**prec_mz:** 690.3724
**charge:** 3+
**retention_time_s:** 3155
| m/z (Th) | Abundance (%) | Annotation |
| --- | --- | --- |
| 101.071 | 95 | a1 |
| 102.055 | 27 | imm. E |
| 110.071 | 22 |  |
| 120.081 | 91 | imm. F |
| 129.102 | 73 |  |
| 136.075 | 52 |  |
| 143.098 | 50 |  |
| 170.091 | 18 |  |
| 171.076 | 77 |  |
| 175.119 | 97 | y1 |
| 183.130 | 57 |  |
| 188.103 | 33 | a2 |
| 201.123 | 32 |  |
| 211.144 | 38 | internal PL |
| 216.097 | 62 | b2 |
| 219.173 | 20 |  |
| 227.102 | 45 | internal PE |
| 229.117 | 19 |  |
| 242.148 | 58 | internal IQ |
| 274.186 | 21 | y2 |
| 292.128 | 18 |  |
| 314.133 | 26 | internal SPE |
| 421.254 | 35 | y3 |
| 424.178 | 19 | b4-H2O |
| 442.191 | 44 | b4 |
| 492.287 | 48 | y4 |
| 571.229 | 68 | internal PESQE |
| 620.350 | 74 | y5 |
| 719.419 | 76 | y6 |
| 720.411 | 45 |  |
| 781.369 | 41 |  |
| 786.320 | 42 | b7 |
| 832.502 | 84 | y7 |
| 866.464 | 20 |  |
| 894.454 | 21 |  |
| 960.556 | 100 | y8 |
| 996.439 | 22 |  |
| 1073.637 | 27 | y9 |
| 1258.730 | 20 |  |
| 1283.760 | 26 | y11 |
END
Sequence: [+57.0215]-ASPESQEPLIQLVQAFVR
Assignment confidence: moderate, 75%
Alternative assignments: something else, very weak, 25%
Neutral mass: 2068.095 Da

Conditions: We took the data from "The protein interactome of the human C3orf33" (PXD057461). This sample is of Homo sapiens origin. Enzyme: trypsin. Spectrometer: Q Exactive.